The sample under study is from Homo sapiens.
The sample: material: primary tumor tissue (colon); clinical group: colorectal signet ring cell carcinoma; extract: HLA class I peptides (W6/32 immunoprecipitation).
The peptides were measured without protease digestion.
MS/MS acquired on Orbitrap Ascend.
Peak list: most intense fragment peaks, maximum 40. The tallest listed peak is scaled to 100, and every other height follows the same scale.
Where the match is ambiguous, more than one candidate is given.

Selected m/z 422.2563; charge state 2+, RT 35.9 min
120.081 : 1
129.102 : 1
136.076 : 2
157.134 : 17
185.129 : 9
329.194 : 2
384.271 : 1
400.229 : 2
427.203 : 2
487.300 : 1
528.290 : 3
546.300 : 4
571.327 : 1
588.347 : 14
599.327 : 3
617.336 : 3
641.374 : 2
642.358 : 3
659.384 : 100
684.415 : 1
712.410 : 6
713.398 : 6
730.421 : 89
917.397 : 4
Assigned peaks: y(4) 487.300, y(5) +T 588.347, y(6) +A 659.384, y(7) +A 730.421, b(2) +IA 185.129, b(7) 712.410, y(6)-H2O 641.374, y(6)-NH3 642.358, y(7)-NH3 713.398, a(2) 157.134, a(7) 684.415, ATR internal 329.194, AATR internal 400.229
Leading candidate: IAATRAQL (prob. 0.99)
Modified residues: none | Formula: C36H66N12O11 | Error: +0.8 ppm | Share of listed intensity explained: 91% | Bond coverage: 5 of 7 | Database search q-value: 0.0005 | Protein match: Zinc finger protein 410 (ZNF410, Q86VK4) | Species: Homo sapiens